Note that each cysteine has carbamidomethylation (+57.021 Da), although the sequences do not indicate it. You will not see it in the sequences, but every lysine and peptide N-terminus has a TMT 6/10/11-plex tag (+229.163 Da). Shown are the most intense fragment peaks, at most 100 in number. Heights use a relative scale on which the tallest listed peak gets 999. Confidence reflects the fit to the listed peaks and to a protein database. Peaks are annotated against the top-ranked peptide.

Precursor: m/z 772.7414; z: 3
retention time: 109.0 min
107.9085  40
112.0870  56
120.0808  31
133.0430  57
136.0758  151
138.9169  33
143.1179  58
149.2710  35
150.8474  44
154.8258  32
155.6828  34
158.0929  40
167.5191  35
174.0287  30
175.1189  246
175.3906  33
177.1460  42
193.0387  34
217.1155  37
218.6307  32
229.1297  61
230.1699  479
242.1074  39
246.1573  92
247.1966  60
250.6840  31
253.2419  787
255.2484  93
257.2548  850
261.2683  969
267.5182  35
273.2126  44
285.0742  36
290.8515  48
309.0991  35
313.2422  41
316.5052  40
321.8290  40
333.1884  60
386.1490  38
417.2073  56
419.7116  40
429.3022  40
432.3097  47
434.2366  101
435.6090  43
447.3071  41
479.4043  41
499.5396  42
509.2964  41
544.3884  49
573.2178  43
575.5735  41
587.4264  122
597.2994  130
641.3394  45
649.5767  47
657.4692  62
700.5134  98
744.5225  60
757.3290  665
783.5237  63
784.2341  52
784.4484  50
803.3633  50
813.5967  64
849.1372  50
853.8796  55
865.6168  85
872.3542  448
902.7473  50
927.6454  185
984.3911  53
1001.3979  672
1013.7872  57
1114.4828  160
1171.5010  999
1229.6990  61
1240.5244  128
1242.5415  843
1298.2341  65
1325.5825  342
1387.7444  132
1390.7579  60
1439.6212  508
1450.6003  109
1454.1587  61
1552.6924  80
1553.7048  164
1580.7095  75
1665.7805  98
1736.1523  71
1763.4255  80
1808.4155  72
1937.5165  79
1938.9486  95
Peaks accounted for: 112.0870 imm. R-NH3; 133.0430 imm. C(cam); 136.0758 imm. Y; 158.0929 y1-NH3; 175.1189 y1; 229.1297 y2-NH3; 230.1699 intact tag; 246.1573 y2; 333.1884 y3; 417.2073 y4-NH3; 434.2366 y4; 587.4264 b1; 597.2994 y5; 700.5134 b2; 757.3290 y6; 813.5967 b3; 872.3542 y7; 927.6454 b4; 1001.3979 y8; 1114.4828 y9; 1171.5010 y10; 1242.5415 y11; 1325.5825 y12-CH4SO; 1439.6212 y13-CH4SO; 1665.7805 y15-CH4SO
Peptide matches:
1. KLLNM(ox)AGIEDCYTSAR, high, 99%
Modified residues: oxidation on M5 | Formula: C93[13C]8H168N24[15N]2O31S2 | Monoisotopic mass: 2315.2019 Da | Intensity explained: 52% | Bonds covered: 15 of 15 | Protein: Small ribosomal subunit protein uS5 (MGAL_10B072750, A0A8B6HN22) | Residues: 256-271 | Protein's organism: Mytilus galloprovincialis | Measured neutral mass: 2315.202 Da | Residues the ladder does not order: none

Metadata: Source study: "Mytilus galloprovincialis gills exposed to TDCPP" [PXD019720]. Sample from Mytilus galloprovincialis. Conditions of this sample: run type: fraction series; material: gills; mixed conditions: control, solvent control (acetone) and TDCPP 10 µg/L at 7 and 28 days; extract: high pH reversed-phase peptide fraction; fraction: fraction 7. Digestion protease: trypsin. Data were collected on LTQ Orbitrap Elite.